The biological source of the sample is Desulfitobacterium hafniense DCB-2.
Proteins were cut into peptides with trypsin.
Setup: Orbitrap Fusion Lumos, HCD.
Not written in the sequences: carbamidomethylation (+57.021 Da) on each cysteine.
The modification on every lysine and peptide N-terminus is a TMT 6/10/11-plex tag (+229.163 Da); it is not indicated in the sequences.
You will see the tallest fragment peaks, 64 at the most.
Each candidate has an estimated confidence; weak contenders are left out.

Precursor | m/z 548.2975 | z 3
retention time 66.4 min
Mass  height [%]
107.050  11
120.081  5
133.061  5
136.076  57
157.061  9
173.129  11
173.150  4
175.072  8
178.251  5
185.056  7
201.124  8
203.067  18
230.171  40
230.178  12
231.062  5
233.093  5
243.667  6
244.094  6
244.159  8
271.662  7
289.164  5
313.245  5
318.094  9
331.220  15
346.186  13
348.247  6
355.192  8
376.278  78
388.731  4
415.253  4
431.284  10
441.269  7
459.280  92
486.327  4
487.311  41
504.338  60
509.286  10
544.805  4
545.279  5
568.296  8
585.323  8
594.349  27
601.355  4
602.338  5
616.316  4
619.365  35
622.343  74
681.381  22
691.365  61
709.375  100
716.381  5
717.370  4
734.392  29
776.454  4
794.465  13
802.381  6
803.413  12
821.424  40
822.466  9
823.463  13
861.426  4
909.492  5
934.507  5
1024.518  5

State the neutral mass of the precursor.
Using (m/z − 1.00728) × 3, the mass is 1641.871 Da.

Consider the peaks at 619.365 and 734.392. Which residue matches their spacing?
The two peaks differ by 115.027; this matches aspartate (D), residue mass 115.027.

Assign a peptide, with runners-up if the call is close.
TQYSLSDDQK 0.99

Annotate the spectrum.
136.08 [imm. Y]; 173.13 [int(SL-CO)]; 175.07 [int(SD-CO)]; 185.06 [int(SD-H2O)]; 201.12 [int(SL)]; 203.07 [int(SD)]; 230.17 [whole tag]; 231.06 [int(DD)]; 244.09 [int(DQ)]; 244.16 [y2-NH3^2]; 318.09 [int(SDD)]; 331.22 [b1]; 376.28 [y1]; 431.28 [a2]; 441.27 [b2-H2O]; 459.28 [b2]; 486.33 [y2-H2O]; 487.31 [y2-NH3]; 504.34 [y2]; 594.35 [a3]; 601.36 [y3-H2O]; 602.34 [y3-NH3]; 619.37 [y3]; 622.34 [b3]; 681.38 [a4]; 691.37 [b4-H2O]; 709.38 [b4]; 716.38 [y4-H2O]; 717.37 [y4-NH3]; 734.39 [y4]; 794.47 [a5]; 803.41 [y5-H2O]; 821.42 [y5]; 822.47 [b5]; 909.49 [b6]; 934.51 [y6]; 1024.52 [b7]

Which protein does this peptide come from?
Formate--tetrahydrofolate ligase 2 (fhs2, Q24ZZ8), residues 491 to 500.

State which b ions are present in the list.
b1, b2, b3, b4, b5, b6 and b7.

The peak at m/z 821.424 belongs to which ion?
The signal at m/z 821.424 corresponds to y5, namely the last 5 residues (SDDQK), charge 1+.